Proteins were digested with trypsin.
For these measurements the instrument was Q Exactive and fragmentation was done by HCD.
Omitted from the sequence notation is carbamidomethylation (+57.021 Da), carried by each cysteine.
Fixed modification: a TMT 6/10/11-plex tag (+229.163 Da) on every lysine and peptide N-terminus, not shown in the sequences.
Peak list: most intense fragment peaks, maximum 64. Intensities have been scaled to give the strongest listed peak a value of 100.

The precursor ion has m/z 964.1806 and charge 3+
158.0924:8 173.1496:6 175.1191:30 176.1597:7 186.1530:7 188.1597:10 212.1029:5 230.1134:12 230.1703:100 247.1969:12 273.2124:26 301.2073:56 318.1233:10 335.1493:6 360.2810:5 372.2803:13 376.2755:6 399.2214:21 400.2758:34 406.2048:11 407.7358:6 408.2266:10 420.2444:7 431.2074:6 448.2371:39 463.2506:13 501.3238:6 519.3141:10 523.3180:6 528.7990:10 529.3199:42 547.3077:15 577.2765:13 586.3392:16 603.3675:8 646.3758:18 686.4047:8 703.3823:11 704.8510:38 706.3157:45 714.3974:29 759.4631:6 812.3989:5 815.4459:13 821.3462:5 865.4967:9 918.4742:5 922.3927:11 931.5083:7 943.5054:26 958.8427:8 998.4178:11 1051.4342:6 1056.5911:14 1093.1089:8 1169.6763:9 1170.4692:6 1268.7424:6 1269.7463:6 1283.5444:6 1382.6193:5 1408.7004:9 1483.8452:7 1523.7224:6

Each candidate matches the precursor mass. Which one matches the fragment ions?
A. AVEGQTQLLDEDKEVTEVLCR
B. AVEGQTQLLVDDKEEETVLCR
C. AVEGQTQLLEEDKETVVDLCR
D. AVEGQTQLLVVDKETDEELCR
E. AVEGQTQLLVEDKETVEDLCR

D
Matching b and y ions: 13 for A, 14 for B, 12 for C, 22 for D and 13 for E.

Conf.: confident
Ion assignments: 175.12 y1, 335.15 y2, 448.24 y3, 577.28 y4, 706.32 y5, 821.35 y6, 922.39 y7, 1051.43 y8, 1408.70 y9, 704.85 y9++, 1523.72 y10, 301.21 b1, 400.28 b2, 529.32 b3, 586.34 b4, 714.40 b5, 815.45 b6, 943.51 b7, 1056.59 b8, 1169.68 b9, 1268.74 b10, 1093.11 b16++, 158.09 y1-NH3, 318.12 y2-NH3, 431.21 y3-NH3, 273.21 a1, 372.28 a2, 501.32 a3, 686.40 a5, 212.10 int QT-H2O, 230.11 int QT, 703.38 int DKET, 230.17 intact tag, 1269.75 b10 13C